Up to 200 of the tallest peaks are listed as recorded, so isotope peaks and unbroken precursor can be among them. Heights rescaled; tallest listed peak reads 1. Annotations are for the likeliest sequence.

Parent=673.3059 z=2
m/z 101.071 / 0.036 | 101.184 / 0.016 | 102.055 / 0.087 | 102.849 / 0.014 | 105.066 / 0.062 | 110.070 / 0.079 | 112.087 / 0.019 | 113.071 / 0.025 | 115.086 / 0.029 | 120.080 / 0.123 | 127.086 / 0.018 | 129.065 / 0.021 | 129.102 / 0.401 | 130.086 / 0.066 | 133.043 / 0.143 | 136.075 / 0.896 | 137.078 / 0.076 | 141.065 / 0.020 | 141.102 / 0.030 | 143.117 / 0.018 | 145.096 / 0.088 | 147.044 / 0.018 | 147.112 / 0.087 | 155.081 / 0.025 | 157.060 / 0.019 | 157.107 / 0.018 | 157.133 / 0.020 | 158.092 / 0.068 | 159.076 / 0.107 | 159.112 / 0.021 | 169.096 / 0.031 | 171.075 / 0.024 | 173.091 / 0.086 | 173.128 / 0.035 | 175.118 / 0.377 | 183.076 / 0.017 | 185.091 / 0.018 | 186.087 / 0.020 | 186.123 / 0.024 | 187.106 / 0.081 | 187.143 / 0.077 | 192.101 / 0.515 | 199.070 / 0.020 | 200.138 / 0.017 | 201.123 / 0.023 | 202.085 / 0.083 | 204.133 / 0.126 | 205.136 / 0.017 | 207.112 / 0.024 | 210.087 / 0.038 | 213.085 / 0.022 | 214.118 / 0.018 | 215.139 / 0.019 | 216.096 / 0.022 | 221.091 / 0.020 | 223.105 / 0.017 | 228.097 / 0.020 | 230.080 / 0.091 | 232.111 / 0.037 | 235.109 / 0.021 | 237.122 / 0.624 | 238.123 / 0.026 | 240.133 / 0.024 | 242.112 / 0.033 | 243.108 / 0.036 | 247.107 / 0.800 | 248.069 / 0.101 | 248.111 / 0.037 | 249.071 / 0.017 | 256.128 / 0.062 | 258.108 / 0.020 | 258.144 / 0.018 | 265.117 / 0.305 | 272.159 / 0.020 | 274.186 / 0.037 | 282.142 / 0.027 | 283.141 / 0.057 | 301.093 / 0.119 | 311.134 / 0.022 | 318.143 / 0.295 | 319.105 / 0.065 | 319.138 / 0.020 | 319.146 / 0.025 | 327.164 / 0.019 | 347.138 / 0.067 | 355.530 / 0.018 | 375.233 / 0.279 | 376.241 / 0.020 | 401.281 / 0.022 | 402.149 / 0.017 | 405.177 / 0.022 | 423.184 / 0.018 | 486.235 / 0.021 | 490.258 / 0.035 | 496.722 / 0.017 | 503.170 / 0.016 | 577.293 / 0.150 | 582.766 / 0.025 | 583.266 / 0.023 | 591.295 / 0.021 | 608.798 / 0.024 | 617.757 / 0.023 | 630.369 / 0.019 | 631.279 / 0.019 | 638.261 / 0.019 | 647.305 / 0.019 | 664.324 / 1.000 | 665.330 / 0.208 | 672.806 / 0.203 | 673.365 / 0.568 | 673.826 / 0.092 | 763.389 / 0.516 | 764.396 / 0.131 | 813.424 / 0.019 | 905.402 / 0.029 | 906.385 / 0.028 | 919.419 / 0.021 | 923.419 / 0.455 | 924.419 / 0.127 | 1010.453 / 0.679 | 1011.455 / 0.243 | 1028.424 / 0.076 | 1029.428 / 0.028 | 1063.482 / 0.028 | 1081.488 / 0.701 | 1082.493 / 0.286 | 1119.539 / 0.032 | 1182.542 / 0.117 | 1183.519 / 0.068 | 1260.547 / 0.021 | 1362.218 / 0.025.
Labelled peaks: 175.118 is y1 +R; 274.186 is y2 +V; 375.233 is y3 +T; 490.258 is y4 +D; 577.293 is y5 +S; 664.324 is y6 +S; 763.389 is y7 +V; 923.419 is y8 +C[+57.0215]; 1010.453 is y9 +S; 1081.488 is y10 +A; 1182.542 is y11 +T; 265.117 is b2 +YT; 423.184 is b4 +AS; 157.107 is y1-H2O; 158.092 is y1-NH3; 496.722 is y9-H2O++; 1063.482 is y10-H2O; 582.766 is y11-H2O++; 247.107 is b2-H2O; 318.143 is b3-H2O; 405.177 is b4-H2O; 237.122 is a2; 141.065 is int(AS-H2O); 145.096 is int(TA-CO); 155.081 is int(TA-H2O); 159.076 is int(AS); 159.112 is int(VS-CO); 169.096 is int(VS-H2O); 173.091 is int(TA); 173.128 is int(TV-CO); 187.106 is int(VS); 201.123 is int(TV); 248.069 is int(SC[+57.0215]); 301.093 is int(ASC[+57.0215]-H2O); 319.105 is int(ASC[+57.0215]); 347.138 is int(SC[+57.0215]V); 112.087 is imm. R-NH3; 133.043 is imm. C(cam); 136.075 is imm. Y; 137.078 is imm. Y iso1; 238.123 is a2 iso1; 248.111 is b2-H2O iso1; 249.071 is int(SC[+57.0215]) iso1; 319.146 is b3-H2O iso1; 583.266 is y11-H2O++ iso1; 665.330 is y6 iso1; 764.396 is y7 iso1; 924.419 is y8 iso1; 1011.455 is y9 iso1; 1082.493 is y10 iso1
Match: YTASC[+57.0215]VSSDTVR, almost certain, 99%
Modified residues: carbamidomethylation on C5; Molecular formula: C54H88N16O22S; Error: -0.5 ppm; Cleavages seen: 11 of 11; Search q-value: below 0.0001; Source protein: PDZ domain-containing protein (PHATRDRAFT_42501, B7FRI1); Order taken from the database: none

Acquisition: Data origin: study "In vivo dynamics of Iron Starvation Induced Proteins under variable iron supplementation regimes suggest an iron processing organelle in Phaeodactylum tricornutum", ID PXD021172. The sample was obtained from Phaeodactylum tricornutum. Protease: trypsin. The experiment used Q Exactive Plus as its mass spectrometer.